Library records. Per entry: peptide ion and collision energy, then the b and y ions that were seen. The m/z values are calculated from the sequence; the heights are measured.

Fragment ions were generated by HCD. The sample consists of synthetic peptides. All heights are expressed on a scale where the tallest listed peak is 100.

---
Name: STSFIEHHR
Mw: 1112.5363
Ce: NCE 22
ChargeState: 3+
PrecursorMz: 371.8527
ions:
  175.119: 14  # y1
  189.087: 18  # b2
  225.122: 4  # y3++
  289.643: 1  # y4++
  312.178: 10  # y2
  346.185: 17  # y5++
  419.720: 17  # y6++
  449.237: 11  # y3
  463.236: 100  # y7++
  513.759: 17  # y8++
  578.279: 18  # y4
  691.363: 14  # y5

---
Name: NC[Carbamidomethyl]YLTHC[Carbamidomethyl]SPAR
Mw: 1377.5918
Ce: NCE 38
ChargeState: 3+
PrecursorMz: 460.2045
ions:
  172.108: 3  # y3++
  175.119: 25  # y1
  246.156: 4  # y2
  275.081: 8  # b2
  295.639: 1  # y5++
  343.209: 30  # y3
  364.169: 68  # y6++
  395.171: 1  # b6++
  414.693: 31  # y7++
  430.241: 40  # y4
  438.144: 2  # b3
  471.235: 15  # y8++
  552.766: 3  # y9++
  590.271: 100  # y5
  727.330: 29  # y6
  828.378: 23  # y7
  941.462: 5  # y8

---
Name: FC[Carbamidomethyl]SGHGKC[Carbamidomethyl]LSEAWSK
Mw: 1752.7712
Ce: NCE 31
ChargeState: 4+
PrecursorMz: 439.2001
ions:
  147.113: 92  # y1
  234.145: 97  # y2
  308.106: 25  # b2
  354.172: 12  # y6++
  420.224: 69  # y3
  467.687: 19  # b8++
  482.898: 36  # y13+++
  491.261: 100  # y4
  524.229: 20  # b9++
  536.242: 90  # y14+++
  583.287: 35  # y10++
  620.304: 65  # y5
  680.327: 17  # y12++
  707.336: 89  # y6
  820.420: 14  # y7

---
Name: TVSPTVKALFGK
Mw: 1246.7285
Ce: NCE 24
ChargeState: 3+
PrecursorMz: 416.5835
ions:
  147.113: 2  # y1
  201.123: 15  # b2
  204.134: 2  # y2
  332.213: 1  # y6++
  351.203: 1  # y3
  385.208: 1  # b4
  432.271: 3  # y8++
  480.797: 12  # y9++
  524.313: 100  # y10++
  535.324: 2  # y5
  551.319: 1  # b11++
  573.848: 6  # y11++
  663.419: 2  # y6
  762.487: 1  # y7
  863.535: 1  # y8
  960.588: 1  # y9

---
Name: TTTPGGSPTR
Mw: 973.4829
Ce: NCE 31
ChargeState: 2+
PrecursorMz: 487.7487
ions:
  203.103: 7  # b2
  336.177: 86  # y7++
  373.219: 3  # y3
  386.701: 24  # y8++
  517.273: 11  # y5
  574.294: 33  # y6
  671.347: 100  # y7
  772.395: 16  # y8

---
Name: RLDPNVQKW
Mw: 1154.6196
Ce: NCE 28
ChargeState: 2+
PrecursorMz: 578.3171
ions:
  205.097: 11  # y1
  270.192: 2  # b2
  298.661: 3  # b5++
  333.192: 37  # y2
  348.195: 9  # b6++
  385.219: 77  # b3
  412.225: 2  # b7++
  461.251: 6  # y3
  476.272: 3  # b8++
  482.272: 2  # b4
  560.319: 4  # y4
  596.315: 32  # b5
  695.383: 49  # b6
  771.415: 29  # y6
  823.442: 100  # b7
  886.442: 1  # y7
  951.537: 13  # b8
  999.526: 1  # y8

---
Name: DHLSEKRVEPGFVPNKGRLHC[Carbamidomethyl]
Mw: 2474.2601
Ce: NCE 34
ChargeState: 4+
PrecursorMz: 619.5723
ions:
  179.048: 77  # y1
  253.093: 100  # b2
  316.107: 8  # y2
  366.177: 30  # b3
  385.708: 4  # y6++
  429.191: 2  # y3
  433.728: 3  # b7++
  442.730: 7  # y7++
  453.209: 4  # b4
  465.905: 2  # b12+++
  491.256: 64  # y8++
  540.790: 5  # y9++
  547.783: 9  # b9++
  585.293: 5  # y4
  624.820: 16  # b11++
  632.012: 6  # y16+++
  642.314: 28  # y5
  691.362: 10  # y12++
  698.354: 36  # b12++
  704.037: 13  # y18+++
  741.732: 15  # y19+++
  747.889: 14  # b13++
  766.414: 5  # b20+++
  770.409: 13  # y6
  884.452: 13  # y7
  981.505: 51  # y8
  1395.702: 2  # b12

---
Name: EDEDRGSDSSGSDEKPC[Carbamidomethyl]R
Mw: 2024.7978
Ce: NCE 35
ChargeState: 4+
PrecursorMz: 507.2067
ions:
  175.119: 9  # y1
  245.077: 11  # b2
  280.652: 8  # y4++
  345.174: 14  # y5++
  402.687: 7  # y6++
  432.202: 100  # y3
  446.203: 24  # y7++
  474.714: 72  # y8++
  513.227: 11  # y14+++
  518.230: 60  # y9++
  551.569: 24  # y15+++
  560.297: 24  # y4
  561.746: 45  # y10++
  594.583: 28  # y16+++
  619.259: 17  # y11++
  632.926: 15  # y17+++
  689.340: 19  # y5
  804.367: 8  # y6
  891.399: 6  # y7